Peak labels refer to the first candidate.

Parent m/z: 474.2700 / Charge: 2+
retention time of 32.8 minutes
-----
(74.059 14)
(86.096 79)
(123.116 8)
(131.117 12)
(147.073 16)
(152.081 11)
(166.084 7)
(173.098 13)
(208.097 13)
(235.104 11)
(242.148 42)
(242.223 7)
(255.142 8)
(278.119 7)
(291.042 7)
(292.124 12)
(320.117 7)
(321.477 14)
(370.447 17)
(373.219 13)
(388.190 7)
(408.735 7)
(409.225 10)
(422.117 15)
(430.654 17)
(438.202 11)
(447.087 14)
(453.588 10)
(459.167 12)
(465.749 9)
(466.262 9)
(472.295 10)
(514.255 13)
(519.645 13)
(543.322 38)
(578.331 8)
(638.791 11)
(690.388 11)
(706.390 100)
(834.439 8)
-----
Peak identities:
mz,ion
373.219,y3
472.295,y4
543.322,y5
706.390,y6
834.439,y7
242.148,b2
255.142,y2-17
388.190,b3-17
465.749,parent-17(2+)
74.059,Imm-T
86.096,Imm-L/I
Rank 1: IQYAVTPR, firm, 99%
Modified residues: none; Elemental formula: C43H70N12O12; Calculated mass: 946.5236 Da; Share of listed intensity explained: 50%; Bonds covered: 5 of 7; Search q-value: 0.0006; Protein match: 5'-deoxyadenosine deaminase (ssnA, I3R8N1); Protein positions: 179-186; Taxon: Haloferax mediterranei; Neutral mass: 946.525 Da; Stretches of unproven order: T6-R8

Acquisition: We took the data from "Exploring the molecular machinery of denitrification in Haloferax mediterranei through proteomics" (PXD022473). The sample comes from Haloferax mediterranei ATCC 33500. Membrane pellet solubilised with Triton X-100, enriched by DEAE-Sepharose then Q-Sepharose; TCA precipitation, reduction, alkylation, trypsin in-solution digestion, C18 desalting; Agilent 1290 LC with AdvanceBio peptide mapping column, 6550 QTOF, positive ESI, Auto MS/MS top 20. Conditions of this sample: strain: R-4 (ATCC 33500); material: membrane fraction (detergent micelles); genotype: wild type; treatment: anaerobic with 50 mM nitrate (denitrifying); time: 6 days anaerobic incubation; medium: 20% salt water with 0.5% yeast extract; extract: Triton X-100 solubilised membrane proteins; method: reversed-phase peptide LC, positive ESI QTOF, Auto MS/MS. The protease here was trypsin. Fragmentation by CID.